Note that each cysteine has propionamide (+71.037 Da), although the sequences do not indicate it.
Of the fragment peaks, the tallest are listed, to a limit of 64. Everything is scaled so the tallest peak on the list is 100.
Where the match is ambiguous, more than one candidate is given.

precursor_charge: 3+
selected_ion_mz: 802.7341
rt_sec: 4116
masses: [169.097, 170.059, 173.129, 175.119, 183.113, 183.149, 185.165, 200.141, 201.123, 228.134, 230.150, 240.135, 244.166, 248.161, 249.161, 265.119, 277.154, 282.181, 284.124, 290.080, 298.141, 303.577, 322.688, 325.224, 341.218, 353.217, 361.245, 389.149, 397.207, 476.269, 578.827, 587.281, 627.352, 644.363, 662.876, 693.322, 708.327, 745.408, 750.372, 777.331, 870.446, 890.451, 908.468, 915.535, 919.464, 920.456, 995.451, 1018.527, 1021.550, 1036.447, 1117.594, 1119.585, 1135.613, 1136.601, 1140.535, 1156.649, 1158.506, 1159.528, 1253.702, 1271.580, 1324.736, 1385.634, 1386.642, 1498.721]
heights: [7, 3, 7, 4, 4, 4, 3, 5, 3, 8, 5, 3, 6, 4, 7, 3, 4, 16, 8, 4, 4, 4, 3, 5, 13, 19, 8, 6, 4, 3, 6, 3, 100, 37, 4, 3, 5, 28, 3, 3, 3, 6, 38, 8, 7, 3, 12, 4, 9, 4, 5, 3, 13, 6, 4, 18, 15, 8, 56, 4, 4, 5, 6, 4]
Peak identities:
y2+: 248.161
y3+: 361.245
y4+: 476.269
y6+: 644.363
y6++: 322.688
y7+: 745.408
y8+: 908.468
y9+: 1021.550
y10+: 1135.613
b2+: 230.150
b6+: 708.327
b8+: 995.451
b9+: 1158.506
b10+: 1271.580
b11+: 1385.634
b11++: 693.322
b12+: 1498.721
y8-H2O+: 890.451
y10-H2O+: 1117.594
internal-PAD: 284.124
internal-LNI: 341.218
internal-PADL: 397.207
b11+ isotope: 1386.642
Top candidate: TKFSEDCLYLNIYTPADLTK
Match confidence: 0.99
Modified residues: only the fixed ones
Theoretical neutral mass: 2405.1825 Da
Error: -0.8 ppm
Explained intensity: 38%
Cleavages seen: 12 of 19
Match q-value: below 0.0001
Protein match: Carboxylic ester hydrolase (BREH1, F6RL89)
Measured neutral mass: 2405.180 Da
Residues whose order the peaks leave open: T1-K2, F3-D6, C7-L8, P15-A16, T19-K20
Looks chimeric with: APLAPPGSPVVNALFR (2+), giving b2+ 169.097, y1+ 175.119, b3+ 282.181, b4+ 353.217, y8+ 915.535, y11+ 1156.649, y12+ 1253.702, y13+ 1324.736

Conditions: The biological material was derived from Bos taurus. Experimental condition: strain: German Holstein; material: kidney cortex and medulla; medium: total mixed ration, 15% crude protein. Cleaved with trypsin. Instrument for these spectra: Q Exactive HF.